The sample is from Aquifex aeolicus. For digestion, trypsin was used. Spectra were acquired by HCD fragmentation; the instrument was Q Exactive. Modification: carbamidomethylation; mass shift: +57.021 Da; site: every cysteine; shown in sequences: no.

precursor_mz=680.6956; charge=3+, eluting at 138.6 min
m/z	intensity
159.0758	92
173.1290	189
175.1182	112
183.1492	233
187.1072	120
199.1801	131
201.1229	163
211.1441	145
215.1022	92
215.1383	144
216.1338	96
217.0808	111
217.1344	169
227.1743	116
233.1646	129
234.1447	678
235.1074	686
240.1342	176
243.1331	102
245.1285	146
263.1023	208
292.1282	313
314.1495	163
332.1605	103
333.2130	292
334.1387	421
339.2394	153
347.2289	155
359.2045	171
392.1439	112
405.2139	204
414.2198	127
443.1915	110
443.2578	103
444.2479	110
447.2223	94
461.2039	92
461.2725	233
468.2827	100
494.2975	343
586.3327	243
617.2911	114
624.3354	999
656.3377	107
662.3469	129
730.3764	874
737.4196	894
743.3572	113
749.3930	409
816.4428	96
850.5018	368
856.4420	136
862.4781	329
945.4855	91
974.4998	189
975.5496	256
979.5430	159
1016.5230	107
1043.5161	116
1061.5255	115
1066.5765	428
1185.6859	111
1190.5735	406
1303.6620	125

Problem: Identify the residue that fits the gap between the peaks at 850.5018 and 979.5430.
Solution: The spacing comes out at 129.0412. That corresponds to glutamate (E), residue mass 129.0426.

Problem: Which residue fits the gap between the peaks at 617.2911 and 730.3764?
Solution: The separation is 113.0853, consistent with leucine or isoleucine (L/I) at residue mass 113.0841.

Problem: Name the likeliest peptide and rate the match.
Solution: DFEKPIPFSELLYQVSK
Posterior probability: 0.99

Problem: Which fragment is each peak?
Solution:
y2	234.1447
y3	333.2130
y4	461.2725
y5	624.3354
y6	737.4196
y7	850.5018
y8	979.5430
y9	1066.5765
b2	263.1023
b3	392.1439
b5	617.2911
b6	730.3764
b7²⁺	414.2198
b8	974.4998
b9	1061.5255
b10	1190.5735
b11	1303.6620
y2-H2O	216.1338
y4-H2O	443.2578
y4-NH3	444.2479
b7-H2O²⁺	405.2139
b9-H2O	1043.5161
a2	235.1074
int. PI-CO	183.1492
int. VS	187.1072
int. LL-CO	199.1801
int. PI	211.1441
int. EL-CO	215.1383
int. SE	217.0808
int. PF-CO	217.1344
int. LL	227.1743
int. EL	243.1331
int. PF	245.1285
int. YQ	292.1282
int. PFS-H2O	314.1495
int. PFS	332.1605
int. KPI	339.2394
int. PFSE	461.2039
int. EKPI	468.2827
Likely also present: TVAQEVDIPIIIYNIPSR (3+), giving y1 175.1182, b2 201.1229, y3 359.2045, y5 586.3327, b7 743.3572, y6 749.3930, b8 856.4420, y7 862.4781